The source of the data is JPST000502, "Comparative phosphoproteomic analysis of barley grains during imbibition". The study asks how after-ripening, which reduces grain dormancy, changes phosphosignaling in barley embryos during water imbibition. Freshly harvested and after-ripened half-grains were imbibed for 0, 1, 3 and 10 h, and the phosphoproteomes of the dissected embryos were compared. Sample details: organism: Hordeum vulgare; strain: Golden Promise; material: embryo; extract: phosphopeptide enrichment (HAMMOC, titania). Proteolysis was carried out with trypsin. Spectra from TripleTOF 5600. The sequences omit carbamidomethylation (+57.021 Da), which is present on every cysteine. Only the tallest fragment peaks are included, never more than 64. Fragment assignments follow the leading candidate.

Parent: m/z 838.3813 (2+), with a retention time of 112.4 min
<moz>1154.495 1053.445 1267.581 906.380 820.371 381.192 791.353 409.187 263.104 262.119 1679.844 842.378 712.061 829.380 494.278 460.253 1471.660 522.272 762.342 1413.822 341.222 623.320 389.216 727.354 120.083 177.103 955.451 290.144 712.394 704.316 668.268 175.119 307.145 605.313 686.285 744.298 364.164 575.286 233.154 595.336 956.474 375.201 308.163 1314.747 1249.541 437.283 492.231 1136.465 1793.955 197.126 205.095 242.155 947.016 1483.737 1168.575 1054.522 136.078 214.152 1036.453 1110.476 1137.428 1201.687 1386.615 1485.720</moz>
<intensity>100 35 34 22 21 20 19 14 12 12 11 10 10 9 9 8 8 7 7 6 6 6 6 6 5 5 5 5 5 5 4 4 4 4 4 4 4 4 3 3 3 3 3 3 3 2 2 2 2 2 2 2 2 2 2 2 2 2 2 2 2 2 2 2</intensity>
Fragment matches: 175.119 -> y1, 290.144 -> y2, 389.216 -> y3, 460.253 -> y4, 575.286 -> y5, 704.316 -> y6, 791.353 -> y7, 906.380 -> y8, 1053.445 -> y9, 1154.495 -> y10, 1267.581 -> y11, 1471.660 -> y13, 205.095 -> b2, 262.119 -> b3, 409.187 -> b4, 522.272 -> b5, 623.320 -> b6, 1386.615 -> b13, 605.313 -> b6-H2O, 177.103 -> a2, 381.192 -> a4, 494.278 -> a5, 829.380 -> parent-H2O++, 263.104 -> internal-FD, 120.083 -> F immonium
First choice: GFGFITFDSEDAVDR, 99%
Matched intensity: 69%
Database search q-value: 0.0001
Neutral mass: 1674.748 Da
Order taken from the database: G1-F2